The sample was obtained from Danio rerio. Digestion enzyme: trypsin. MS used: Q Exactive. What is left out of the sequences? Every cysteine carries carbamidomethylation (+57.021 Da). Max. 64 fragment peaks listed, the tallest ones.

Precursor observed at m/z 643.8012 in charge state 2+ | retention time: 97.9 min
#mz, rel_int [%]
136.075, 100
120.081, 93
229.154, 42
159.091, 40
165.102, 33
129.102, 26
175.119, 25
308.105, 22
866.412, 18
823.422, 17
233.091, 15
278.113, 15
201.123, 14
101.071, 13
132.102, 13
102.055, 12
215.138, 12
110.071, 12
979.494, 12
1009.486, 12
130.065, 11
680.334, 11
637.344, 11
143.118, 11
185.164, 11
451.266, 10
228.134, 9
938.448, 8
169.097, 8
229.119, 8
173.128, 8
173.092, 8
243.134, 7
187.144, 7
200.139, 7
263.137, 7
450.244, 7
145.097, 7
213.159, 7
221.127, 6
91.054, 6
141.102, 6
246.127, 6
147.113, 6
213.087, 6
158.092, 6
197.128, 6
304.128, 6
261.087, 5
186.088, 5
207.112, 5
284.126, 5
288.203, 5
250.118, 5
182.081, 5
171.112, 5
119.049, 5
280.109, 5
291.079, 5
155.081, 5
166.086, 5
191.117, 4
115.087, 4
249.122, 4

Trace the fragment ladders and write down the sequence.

The 2+ precursor ion, m/z 643.8012, has neutral mass 1285.588 Da.

y fragments, read from the C-terminus, starting with one water and one proton (19.018):
y1 175.119: +156.101 = R
y2 288.203: +113.084 = L/I
y3 451.266: +163.063 = Y
y4 637.344: +186.078 = W
y5 823.422: +186.078 = W
y6 938.448: +115.026 = D
y7 1009.486: +71.038 = A
From the last y ion to the intact peptide (MH+): 277.11 = a gap that could be N + Y

Together the steps give [277.11 Da]ADWWYLR, with each open stretch written as its mass. I and L are not distinguished.

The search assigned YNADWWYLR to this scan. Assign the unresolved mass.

The gap of 277.11 is YN, calculated 277.106.
Peptide mass: 1285.588 Da (calculated).

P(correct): 99%
Fragment annotation: Y immonium at 136.075 | W immonium at 159.091 | y1 at 175.119 | y5 at 823.422 | b2 at 278.113 | y7 at 1009.486 | y4 at 637.344 | y3 at 451.266 | y6 at 938.448 | y1-NH3 at 158.092 | b2-NH3 at 261.087 | y2 at 288.203 | a2 at 250.118